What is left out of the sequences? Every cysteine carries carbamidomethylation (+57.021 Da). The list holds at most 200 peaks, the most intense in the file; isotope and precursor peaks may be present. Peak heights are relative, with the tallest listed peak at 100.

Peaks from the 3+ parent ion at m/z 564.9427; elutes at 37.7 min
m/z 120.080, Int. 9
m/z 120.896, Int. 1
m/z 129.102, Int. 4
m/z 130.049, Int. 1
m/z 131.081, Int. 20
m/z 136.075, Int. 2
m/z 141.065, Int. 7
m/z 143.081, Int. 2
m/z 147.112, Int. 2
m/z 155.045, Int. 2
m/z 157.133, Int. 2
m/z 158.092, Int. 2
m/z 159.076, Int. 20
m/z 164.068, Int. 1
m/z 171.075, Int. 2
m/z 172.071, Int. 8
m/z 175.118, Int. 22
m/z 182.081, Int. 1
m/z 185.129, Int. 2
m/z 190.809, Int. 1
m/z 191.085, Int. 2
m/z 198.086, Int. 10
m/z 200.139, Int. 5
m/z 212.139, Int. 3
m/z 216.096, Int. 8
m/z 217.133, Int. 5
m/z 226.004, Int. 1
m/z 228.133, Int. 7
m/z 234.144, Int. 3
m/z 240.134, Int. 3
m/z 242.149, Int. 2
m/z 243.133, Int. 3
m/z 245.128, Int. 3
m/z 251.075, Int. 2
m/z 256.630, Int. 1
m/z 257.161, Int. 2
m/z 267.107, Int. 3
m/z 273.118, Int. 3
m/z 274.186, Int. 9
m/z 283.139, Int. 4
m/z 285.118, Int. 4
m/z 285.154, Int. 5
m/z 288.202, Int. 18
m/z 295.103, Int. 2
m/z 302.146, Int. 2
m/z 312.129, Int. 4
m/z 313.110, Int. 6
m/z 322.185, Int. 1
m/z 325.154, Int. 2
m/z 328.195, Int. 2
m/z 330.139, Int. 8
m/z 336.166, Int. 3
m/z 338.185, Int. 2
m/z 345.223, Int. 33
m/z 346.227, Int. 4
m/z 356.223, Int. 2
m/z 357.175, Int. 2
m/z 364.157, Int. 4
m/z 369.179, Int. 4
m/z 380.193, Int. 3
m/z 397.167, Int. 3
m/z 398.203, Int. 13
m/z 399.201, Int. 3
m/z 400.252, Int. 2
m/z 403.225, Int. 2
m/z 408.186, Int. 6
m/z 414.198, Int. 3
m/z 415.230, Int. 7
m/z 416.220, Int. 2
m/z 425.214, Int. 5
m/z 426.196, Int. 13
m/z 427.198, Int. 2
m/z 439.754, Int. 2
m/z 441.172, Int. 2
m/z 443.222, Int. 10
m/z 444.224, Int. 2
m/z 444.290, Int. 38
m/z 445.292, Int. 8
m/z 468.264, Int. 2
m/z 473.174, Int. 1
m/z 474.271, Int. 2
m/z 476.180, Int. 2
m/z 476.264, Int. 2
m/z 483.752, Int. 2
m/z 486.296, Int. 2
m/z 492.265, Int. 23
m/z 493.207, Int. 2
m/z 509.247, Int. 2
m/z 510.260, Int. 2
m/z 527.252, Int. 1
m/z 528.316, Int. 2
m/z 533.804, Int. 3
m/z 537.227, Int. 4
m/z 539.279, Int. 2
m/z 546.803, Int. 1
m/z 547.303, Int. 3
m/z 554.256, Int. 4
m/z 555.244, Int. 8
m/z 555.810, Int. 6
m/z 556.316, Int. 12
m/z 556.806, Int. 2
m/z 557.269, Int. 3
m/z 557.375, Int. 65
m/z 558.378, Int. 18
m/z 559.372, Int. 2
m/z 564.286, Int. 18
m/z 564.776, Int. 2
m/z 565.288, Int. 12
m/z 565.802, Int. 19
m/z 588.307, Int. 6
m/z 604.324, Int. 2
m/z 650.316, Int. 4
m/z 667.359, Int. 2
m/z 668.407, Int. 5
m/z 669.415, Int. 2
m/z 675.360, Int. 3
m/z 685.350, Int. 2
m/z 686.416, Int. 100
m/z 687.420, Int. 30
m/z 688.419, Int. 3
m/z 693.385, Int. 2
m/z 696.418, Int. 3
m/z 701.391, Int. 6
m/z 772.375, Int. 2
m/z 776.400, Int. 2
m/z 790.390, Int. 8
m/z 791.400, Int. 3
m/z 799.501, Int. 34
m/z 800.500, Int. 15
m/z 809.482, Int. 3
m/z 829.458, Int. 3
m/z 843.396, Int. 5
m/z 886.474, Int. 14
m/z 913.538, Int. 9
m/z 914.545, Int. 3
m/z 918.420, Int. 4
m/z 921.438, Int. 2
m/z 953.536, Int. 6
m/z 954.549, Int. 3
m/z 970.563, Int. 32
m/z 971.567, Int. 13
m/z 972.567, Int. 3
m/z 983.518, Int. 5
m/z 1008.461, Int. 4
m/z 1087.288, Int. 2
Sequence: SQINIESMDAQEISK
Estimated probability: 80%
Other possibilities: SQNIIESMDAQEISK [5%]
The order of two neighbouring residues is in doubt.
Observed mass: 1691.806 Da
What each peak is (best match):
y1-H2O: 129.102
y1: 147.112
b2-H2O: 198.086
b2: 216.096
y2: 234.144
y6++: 338.185
a4: 415.230
b4-H2O: 425.214
b4-NH3: 426.196
b4-NH3 iso1: 427.198
b4: 443.222
b4 iso1: 444.224
y4: 476.264
b5-NH3: 539.279
b5: 556.316
y5: 604.324
y6: 675.360
b6: 685.350
b7: 772.375
y7: 790.390
y7 iso1: 791.400
y8: 921.438
y9: 1008.461

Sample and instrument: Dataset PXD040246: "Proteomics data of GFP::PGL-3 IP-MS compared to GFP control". The sample analysed here came from Caenorhabditis elegans. Sample details: material: embryos; treatment: heat stress (26 °C); extract: GFP-Trap immunoprecipitation. The digestion used trypsin. The mass spectrometer used was Orbitrap Exploris 480, with HCD as the fragmentation method.